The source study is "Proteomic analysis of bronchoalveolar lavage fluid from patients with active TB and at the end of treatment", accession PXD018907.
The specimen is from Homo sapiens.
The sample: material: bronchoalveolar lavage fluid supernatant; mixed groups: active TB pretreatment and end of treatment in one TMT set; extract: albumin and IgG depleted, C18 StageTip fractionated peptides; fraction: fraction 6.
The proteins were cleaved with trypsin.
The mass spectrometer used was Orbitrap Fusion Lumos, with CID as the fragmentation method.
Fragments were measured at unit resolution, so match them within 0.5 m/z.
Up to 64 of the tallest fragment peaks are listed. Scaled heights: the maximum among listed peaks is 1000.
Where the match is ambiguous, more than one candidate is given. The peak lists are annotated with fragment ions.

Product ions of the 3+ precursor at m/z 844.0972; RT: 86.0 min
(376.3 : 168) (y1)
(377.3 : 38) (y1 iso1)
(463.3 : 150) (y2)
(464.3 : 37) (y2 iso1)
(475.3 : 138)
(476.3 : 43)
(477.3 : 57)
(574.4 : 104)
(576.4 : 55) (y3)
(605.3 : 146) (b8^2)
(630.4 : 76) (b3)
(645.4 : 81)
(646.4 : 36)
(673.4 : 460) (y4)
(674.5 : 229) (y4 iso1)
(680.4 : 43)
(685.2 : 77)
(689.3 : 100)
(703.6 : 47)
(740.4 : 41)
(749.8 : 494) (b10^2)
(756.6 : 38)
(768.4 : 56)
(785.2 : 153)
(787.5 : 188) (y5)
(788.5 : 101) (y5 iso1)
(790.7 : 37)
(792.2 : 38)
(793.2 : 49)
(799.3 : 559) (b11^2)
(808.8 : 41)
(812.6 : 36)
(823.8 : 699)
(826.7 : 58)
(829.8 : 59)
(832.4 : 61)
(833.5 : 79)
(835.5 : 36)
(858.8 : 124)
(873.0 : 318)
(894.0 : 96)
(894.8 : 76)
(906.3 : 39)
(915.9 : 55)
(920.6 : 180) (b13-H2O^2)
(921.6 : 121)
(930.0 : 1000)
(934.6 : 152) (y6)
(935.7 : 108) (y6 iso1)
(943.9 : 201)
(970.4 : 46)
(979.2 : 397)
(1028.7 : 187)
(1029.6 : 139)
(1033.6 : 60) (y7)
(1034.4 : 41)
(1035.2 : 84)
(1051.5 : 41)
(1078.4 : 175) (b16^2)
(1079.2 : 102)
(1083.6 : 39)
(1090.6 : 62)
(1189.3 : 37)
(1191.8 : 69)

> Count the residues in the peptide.
The peptide has 17 residues.

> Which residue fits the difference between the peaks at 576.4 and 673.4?
The interval measures 97.0 and matches proline (P), residue mass 97.1.

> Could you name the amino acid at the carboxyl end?
K, lysine.

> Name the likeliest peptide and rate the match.
[TMT6plex]-REDAGTYWC[Carbamidomethyl]EVFNPISK[TMT6plex]
ID confidence: firm, 99%

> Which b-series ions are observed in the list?
b3, b8, b10, b11 and b16.

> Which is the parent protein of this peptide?
Cell adhesion molecule CEACAM1 (CEACAM1, P13688), residues 388 to 404.